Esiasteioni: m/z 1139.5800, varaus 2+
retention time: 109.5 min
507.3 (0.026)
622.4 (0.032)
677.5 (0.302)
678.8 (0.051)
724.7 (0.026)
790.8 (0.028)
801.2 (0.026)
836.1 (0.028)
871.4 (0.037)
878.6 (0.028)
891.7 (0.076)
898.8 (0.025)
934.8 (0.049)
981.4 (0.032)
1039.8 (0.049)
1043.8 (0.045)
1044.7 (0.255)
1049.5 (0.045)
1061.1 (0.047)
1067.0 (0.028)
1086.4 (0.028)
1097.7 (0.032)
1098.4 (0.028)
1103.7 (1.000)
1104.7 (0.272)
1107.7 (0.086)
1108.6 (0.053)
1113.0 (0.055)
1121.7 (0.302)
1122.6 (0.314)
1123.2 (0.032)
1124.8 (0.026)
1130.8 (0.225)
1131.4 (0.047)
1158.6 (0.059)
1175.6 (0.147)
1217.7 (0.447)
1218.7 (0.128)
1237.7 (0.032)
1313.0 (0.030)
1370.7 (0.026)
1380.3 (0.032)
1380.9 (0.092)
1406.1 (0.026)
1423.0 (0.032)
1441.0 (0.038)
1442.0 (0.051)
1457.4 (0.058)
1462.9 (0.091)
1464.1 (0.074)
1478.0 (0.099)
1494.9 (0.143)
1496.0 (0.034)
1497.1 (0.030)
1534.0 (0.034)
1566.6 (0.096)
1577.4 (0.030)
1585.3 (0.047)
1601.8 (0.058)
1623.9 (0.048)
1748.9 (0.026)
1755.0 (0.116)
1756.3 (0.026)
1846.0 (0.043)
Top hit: MDEISTALAENSSKETLLTPK
Estimated confidence: 0.85
PTMs: none; Chemical formula: C96H164N24O37S; Calculated mass: 2277.1410 Da; Explained intensity: 45%; Bond coverage: 4 of 20; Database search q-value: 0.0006; Protein: Protein phosphatase 2C homolog 7, mitochondrial (PTC7, P38797); Taxon: Saccharomyces cerevisiae; Observed mass: 2277.145 Da
Identified fragments:
507.3 (0.026) <unknown>
622.4 (0.032) <unknown>
677.5 (0.302) <b6>
678.8 (0.051) <unknown>
724.7 (0.026) <unknown>
790.8 (0.028) <unknown>
801.2 (0.026) <unknown>
836.1 (0.028) <unknown>
871.4 (0.037) <unknown>
878.6 (0.028) <unknown>
891.7 (0.076) <unknown>
898.8 (0.025) <unknown>
934.8 (0.049) <unknown>
981.4 (0.032) <unknown>
1039.8 (0.049) <unknown>
1043.8 (0.045) <unknown>
1044.7 (0.255) <unknown>
1049.5 (0.045) <unknown>
1061.1 (0.047) <unknown>
1067.0 (0.028) <unknown>
1086.4 (0.028) <unknown>
1097.7 (0.032) <unknown>
1098.4 (0.028) <unknown>
1103.7 (1.000) <y10>
1104.7 (0.272) <y10 13C>
1107.7 (0.086) <unknown>
1108.6 (0.053) <unknown>
1113.0 (0.055) <unknown>
1121.7 (0.302) <unknown>
1122.6 (0.314) <unknown>
1123.2 (0.032) <unknown>
1124.8 (0.026) <unknown>
1130.8 (0.225) <parent-H2O 2+>
1131.4 (0.047) <unknown>
1158.6 (0.059) <b11-NH3>
1175.6 (0.147) <b11>
1217.7 (0.447) <y11>
1218.7 (0.128) <y11 13C>
1237.7 (0.032) <unknown>
1313.0 (0.030) <unknown>
1370.7 (0.026) <unknown>
1380.3 (0.032) <unknown>
1380.9 (0.092) <unknown>
1406.1 (0.026) <unknown>
1423.0 (0.032) <unknown>
1441.0 (0.038) <unknown>
1442.0 (0.051) <unknown>
1457.4 (0.058) <unknown>
1462.9 (0.091) <unknown>
1464.1 (0.074) <unknown>
1478.0 (0.099) <b14>
1494.9 (0.143) <unknown>
1496.0 (0.034) <unknown>
1497.1 (0.030) <unknown>
1534.0 (0.034) <unknown>
1566.6 (0.096) <unknown>
1577.4 (0.030) <unknown>
1585.3 (0.047) <unknown>
1601.8 (0.058) <unknown>
1623.9 (0.048) <unknown>
1748.9 (0.026) <unknown>
1755.0 (0.116) <unknown>
1756.3 (0.026) <unknown>
1846.0 (0.043) <unknown>

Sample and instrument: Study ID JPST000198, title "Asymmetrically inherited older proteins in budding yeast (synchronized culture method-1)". Biological source: Saccharomyces cerevisiae. The proteins underwent trypsin digestion. Acquisition was done on LTQ Orbitrap. Fragments were measured at unit resolution, so match them within 0.5 m/z.